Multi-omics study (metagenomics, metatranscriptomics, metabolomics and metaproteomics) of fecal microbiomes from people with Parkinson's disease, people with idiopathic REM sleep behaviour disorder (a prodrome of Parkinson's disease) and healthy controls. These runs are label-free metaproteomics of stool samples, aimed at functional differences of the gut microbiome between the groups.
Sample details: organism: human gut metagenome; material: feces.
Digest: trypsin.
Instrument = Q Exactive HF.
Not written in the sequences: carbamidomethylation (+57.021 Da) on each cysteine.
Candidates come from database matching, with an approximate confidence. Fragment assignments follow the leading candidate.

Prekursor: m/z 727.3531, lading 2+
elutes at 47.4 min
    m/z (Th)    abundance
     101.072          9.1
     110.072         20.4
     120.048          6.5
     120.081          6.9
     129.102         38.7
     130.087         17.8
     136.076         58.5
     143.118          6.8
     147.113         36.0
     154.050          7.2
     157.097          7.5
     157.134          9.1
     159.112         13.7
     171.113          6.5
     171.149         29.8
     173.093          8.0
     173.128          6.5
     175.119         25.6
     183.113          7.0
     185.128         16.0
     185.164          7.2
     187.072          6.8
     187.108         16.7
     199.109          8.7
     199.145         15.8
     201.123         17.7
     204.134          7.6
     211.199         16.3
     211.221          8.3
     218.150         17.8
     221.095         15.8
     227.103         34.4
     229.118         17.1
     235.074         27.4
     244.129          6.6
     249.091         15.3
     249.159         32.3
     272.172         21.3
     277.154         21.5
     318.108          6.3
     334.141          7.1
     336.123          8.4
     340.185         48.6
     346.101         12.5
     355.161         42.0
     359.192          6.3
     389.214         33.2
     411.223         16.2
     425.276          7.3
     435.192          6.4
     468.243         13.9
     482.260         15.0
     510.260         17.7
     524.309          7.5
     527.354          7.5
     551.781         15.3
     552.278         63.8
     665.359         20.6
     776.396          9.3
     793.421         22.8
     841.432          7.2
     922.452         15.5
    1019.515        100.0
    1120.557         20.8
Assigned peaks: 147.113 = y1+, 218.150 = y2+, 389.214 = y4+, 552.278 = y5+, 665.359 = y6+, 793.421 = y7+, 922.452 = y8+, 1019.515 = y9+, 510.260 = y9++, 1120.557 = y10+, 187.108 = b2+, 334.141 = b3+, 435.192 = b4+, 129.102 = y1-H2O+, 130.087 = y1-NH3+, 201.123 = y2-NH3+, 776.396 = y7-NH3+, 551.781 = y10-H2O++, 468.243 = b5-CH4SO+, 159.112 = a2+, 171.113 = internal TP-CO, 199.109 = internal TP, 221.095 = internal M(ox)T-CO, 227.103 = internal PE, 235.074 = internal SM(ox), 249.091 = internal M(ox)T, 249.159 = internal IY-CO, 277.154 = internal IY, 336.123 = internal SM(ox)T, 355.161 = internal PEQ, 101.072 = imm. Q, 136.076 = imm. Y
Call: VSM(ox)TPEQIYGNAK
Probability: 99%
Alternatives: none in contention
Mods: oxidation on M3
Precursor mass error: -0.2 ppm
Bonds covered: 10 of 12
Order not fixed by the main ion series: V1-S2, G10-N11